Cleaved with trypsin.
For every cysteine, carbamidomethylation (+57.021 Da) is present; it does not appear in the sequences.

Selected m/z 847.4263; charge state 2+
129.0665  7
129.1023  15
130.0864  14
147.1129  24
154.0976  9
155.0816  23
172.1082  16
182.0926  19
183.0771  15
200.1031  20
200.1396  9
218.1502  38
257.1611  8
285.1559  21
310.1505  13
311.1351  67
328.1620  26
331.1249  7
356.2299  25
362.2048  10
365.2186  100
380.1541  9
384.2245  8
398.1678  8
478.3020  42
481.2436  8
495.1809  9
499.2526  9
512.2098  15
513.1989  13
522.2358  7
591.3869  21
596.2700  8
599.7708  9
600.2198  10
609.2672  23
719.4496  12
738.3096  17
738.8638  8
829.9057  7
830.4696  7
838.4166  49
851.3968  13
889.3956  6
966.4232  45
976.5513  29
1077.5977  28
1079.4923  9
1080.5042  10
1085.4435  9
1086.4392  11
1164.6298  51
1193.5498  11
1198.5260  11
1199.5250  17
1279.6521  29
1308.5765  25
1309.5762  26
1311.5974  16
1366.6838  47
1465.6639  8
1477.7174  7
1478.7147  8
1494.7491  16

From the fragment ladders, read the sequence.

From precursor m/z 847.4263 and charge 2+, the neutral mass comes to 1692.838 Da.

y ladder (C-terminus first), start = water + proton (19.018):
y1 147.1129: +128.0951 = K
y2 218.1502: +71.0373 = A
y3 365.2186: +147.0684 = F
y4 478.3020: +113.0834 = L/I
y5 591.3869: +113.0849 = L/I
y6 719.4496: +128.0627 = Q
y8 976.5513: +257.1017 = perhaps A + W, or C(+57.02) + P, or E + Q (order unknown)
y9 1077.5977: +101.0464 = T
y10 1164.6298: +87.0321 = S
y11 1279.6521: +115.0223 = D
y12 1366.6838: +87.0317 = S
y13 1494.7491: +128.0653 = Q
Delta (MH+ - last y): 199.10 = perhaps A + Q (order unknown)

Series: b; read from: N-terminus; start: a proton (1.007):
b2 200.1031: +199.0958 = perhaps A + Q (order unknown)
b3 328.1620: +128.0589 = Q

Reading, N- to C-terminus: [199.0958 Da]QSDST[257.1017 Da]QLLFAK (unresolved stretches are given as masses). Leu and Ile weigh the same, so both are written L.

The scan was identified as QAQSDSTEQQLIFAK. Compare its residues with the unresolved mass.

199.0958: QA, 199.096 by calculation
257.1017: EQ, 257.101 by calculation
The whole peptide comes to 1692.832 Da, against 1692.838 measured.

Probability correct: 0.99
Annotation: y3 at 365.2186; b3-NH3 at 311.1351; y10 at 1164.6298; precursor-H2O^2+ at 838.4166; y12 at 1366.6838; y4 at 478.3020; y2 at 218.1502; y11 at 1279.6521; y8 at 976.5513; y9 at 1077.5977; b3 at 328.1620; y1 at 147.1129; y5 at 591.3869; b2 at 200.1031; b2-H2O at 182.0926; b11-NH3 at 1199.5250; a2 at 172.1082; y13 at 1494.7491; y1-H2O at 129.1023; b5-H2O at 512.2098; b2-NH3 at 183.0771; y1-NH3 at 130.0864; b3-H2O at 310.1505; b5-NH3 at 513.1989; y6 at 719.4496; b11-H2O at 1198.5260; b10-NH3 at 1086.4392; b6-NH3 at 600.2198; b10-H2O at 1085.4435; y2-H2O at 200.1396; y13-H2O^2+ at 738.8638; y13-NH3 13C at 1478.7147; b4-NH3 at 398.1678; y13-NH3 at 1477.7174; int. QSD at 331.1249; y7-NH3 at 830.4696
Likely interfering peptide: AGVGVDNIDLESCSQK [z=2] - b2 at 129.0665; b4 at 285.1559; y3 at 362.2048; b5 at 384.2245; b6 at 499.2526; y4 at 522.2358; y5 at 609.2672; y6 at 738.3096; y7 at 851.3968; y8 at 966.4232; y10 at 1193.5498; y11 at 1308.5765